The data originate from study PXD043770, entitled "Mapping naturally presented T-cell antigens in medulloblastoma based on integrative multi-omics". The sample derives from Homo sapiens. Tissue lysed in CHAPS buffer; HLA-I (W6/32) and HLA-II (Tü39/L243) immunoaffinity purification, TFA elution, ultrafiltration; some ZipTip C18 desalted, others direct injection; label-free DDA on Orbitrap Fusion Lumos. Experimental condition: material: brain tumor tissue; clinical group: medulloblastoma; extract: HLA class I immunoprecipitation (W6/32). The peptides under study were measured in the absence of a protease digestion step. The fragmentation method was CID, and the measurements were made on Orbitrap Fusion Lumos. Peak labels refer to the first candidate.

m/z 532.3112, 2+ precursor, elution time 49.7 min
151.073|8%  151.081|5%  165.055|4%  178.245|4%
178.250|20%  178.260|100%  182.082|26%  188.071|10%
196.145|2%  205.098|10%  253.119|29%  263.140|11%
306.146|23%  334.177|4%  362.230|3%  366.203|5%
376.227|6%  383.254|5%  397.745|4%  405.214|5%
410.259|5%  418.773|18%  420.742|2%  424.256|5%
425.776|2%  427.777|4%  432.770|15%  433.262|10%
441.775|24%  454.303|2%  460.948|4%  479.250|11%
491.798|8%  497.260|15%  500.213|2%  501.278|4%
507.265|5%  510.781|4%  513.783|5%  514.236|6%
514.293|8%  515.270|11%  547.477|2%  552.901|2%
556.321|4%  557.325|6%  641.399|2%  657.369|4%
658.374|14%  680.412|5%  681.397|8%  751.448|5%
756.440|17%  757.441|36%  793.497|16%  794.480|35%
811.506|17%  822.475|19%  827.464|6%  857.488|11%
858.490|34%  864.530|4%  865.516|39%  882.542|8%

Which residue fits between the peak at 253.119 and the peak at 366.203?
The two peaks differ by 113.084; this matches leucine or isoleucine (L/I), residue mass 113.084.

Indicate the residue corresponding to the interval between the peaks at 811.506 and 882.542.
Here the gap is 71.036, a match for alanine (A) with its residue mass of 71.037.

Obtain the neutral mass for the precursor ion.
The calculation (m/z − 1.00728) × 2 returns 1062.608 Da.

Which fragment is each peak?
y1+ at 182.082, y2+ at 253.119, y3+ at 366.203, b7-NH3++ at 397.745, b8-H2O++ at 432.770, b8-NH3++ at 433.262, b8++ at 441.775, b6-H2O+ at 680.412, b6-NH3+ at 681.397, b7-H2O+ at 793.497, b7-NH3+ at 794.480, b7+ at 811.506, y7+ at 822.475, b8-H2O+ at 864.530, b8-NH3+ at 865.516, b8+ at 882.542

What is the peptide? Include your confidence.
- QLSKQLLAY: confident, 99%
Probable second peptide in the scan: ATNRITVTW (2+), giving y1+ at 205.098, y2+ at 306.146, y3+ at 405.214, b5+ at 556.321, b6+ at 657.369, b7+ at 756.440, b8+ at 857.488